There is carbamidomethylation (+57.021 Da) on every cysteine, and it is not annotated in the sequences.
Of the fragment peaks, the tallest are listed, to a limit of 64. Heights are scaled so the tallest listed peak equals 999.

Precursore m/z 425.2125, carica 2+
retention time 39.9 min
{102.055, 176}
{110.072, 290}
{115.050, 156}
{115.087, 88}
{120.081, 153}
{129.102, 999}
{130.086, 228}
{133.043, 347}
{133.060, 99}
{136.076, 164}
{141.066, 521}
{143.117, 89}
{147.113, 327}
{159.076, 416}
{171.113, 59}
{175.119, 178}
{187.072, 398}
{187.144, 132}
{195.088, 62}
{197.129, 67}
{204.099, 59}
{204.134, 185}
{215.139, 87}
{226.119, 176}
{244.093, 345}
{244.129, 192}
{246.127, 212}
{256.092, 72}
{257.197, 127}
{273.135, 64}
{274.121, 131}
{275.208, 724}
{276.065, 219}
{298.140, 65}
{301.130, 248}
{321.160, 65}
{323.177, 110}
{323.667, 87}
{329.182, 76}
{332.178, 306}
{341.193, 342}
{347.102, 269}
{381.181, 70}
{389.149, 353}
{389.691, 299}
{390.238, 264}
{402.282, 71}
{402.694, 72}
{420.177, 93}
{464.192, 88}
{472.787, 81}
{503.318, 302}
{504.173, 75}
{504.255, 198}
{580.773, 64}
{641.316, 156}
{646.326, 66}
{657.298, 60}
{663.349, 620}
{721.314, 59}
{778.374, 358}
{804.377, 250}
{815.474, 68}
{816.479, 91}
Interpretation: ADCLDKK (0.99)
Calculated monoisotopic mass: 848.4062 Da; Matched intensity: 52%; Bonds covered: 6 of 6; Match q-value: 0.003; Specificity: one end was not made by the enzyme; Residues whose order the peaks leave open: none
Fragment ions: 129.10 = y1-H2O; 130.09 = y1-NH3; 133.04 = imm. C(cam); 147.11 = y1; 159.08 = a2; 187.07 = b2; 257.20 = y2-H2O; 275.21 = y2; 323.67 = y5-NH3^2+; 332.18 = y5^2+; 347.10 = b3; 381.18 = y6-NH3^2+; 389.15 = int. DCL; 389.69 = y6^2+; 390.24 = y3; 503.32 = y4; 504.17 = int. DCLD; 646.33 = y5-NH3; 663.35 = y5; 778.37 = y6

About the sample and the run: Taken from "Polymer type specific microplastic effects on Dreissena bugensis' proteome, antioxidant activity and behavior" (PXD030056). Taxonomy: Dreissena rostriformis bugensis. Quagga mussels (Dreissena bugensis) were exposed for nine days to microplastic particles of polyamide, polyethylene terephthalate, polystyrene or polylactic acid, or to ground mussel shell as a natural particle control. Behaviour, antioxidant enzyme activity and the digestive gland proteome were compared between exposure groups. Sample conditions: material: digestive gland. The enzyme used for digestion was trypsin. Spectra were acquired on Q Exactive HF-X.